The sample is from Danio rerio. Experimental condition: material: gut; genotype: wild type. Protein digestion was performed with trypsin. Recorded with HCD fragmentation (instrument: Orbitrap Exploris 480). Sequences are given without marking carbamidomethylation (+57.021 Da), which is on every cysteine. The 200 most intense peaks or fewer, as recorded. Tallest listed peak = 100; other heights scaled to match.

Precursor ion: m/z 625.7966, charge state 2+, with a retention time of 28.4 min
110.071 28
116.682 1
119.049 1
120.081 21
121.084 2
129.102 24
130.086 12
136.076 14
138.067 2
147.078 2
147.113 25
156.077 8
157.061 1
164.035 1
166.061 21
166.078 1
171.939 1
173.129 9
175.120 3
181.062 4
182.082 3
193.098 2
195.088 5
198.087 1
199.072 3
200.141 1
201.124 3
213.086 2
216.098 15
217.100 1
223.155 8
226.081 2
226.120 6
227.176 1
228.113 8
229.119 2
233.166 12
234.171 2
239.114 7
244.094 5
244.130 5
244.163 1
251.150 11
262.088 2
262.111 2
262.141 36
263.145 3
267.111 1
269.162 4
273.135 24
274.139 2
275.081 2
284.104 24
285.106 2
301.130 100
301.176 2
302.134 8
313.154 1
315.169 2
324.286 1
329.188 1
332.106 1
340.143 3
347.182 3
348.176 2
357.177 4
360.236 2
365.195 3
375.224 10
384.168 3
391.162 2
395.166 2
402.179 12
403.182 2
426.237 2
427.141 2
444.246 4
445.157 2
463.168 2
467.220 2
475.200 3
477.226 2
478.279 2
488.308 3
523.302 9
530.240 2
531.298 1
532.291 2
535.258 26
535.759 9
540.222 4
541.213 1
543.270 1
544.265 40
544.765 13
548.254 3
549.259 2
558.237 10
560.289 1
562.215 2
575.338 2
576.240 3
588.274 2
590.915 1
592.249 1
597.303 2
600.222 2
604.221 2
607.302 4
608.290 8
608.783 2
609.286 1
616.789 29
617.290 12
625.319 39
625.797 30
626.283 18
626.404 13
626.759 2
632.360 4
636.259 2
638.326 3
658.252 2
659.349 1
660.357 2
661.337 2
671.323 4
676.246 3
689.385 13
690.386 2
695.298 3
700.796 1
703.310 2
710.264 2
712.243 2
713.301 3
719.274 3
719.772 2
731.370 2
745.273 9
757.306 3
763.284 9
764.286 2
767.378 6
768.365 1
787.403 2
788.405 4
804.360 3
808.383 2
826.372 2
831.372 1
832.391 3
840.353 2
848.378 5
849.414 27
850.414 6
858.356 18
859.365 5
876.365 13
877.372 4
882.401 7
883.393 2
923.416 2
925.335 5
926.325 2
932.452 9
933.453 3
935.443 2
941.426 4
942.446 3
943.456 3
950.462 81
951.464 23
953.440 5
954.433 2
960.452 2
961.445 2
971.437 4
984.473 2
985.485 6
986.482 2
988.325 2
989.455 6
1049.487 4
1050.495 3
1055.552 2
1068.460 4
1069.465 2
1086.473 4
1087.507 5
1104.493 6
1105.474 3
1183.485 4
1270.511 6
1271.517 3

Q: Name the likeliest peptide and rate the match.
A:
  YHTCGGSLIDK	firm, 99%

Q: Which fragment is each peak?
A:
immonium H: 110.071
y(1)-H2O: 129.102
y(1)-NH3: 130.086
immonium Y: 136.076
y(1): 147.113
internal SL-CO: 173.129
internal SL: 201.124
internal LI: 227.176
internal ID: 229.119
internal HT: 239.114
y(2)-H2O: 244.130
internal TC: 262.088
y(2): 262.141
y(2) 13C: 263.145
a(2): 273.135
a(2) 13C: 274.139
internal CGG: 275.081
b(2): 301.130
b(2) 13C: 302.134
internal GGSL: 315.169
y(3): 375.224
b(3)-H2O: 384.168
b(3): 402.179
b(3) 13C: 403.182
y(9)-NH3^2: 467.220
y(4): 488.308
y(10)-H2O^2: 535.258
y(10)-H2O^2 13C: 535.759
y(10)^2: 544.265
y(10)^2 13C: 544.765
b(4): 562.215
y(5): 575.338
p-H2O^2: 616.789
p-H2O^2 13C: 617.290
p^2: 625.797
y(6): 632.360
b(6): 676.246
y(7): 689.385
y(7) 13C: 690.386
b(7)-H2O: 745.273
b(7): 763.284
b(7) 13C: 764.286
y(8)-NH3: 832.391
a(8): 848.378
y(8): 849.414
y(8) 13C: 850.414
b(8)-H2O: 858.356
b(8)-H2O 13C: 859.365
b(8): 876.365
b(8) 13C: 877.372
y(9)-H2O: 932.452
y(9)-H2O 13C: 933.453
y(9): 950.462
y(9) 13C: 951.464
b(9)-H2O: 971.437
b(9): 989.455
b(10)-H2O: 1086.473
b(10): 1104.493

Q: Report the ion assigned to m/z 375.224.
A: The peak at m/z 375.224 is y(3): the last 3 residues (IDK), charge 1+.

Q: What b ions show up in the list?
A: b2, b3, b4, b6, b7, b8, b9 and b10.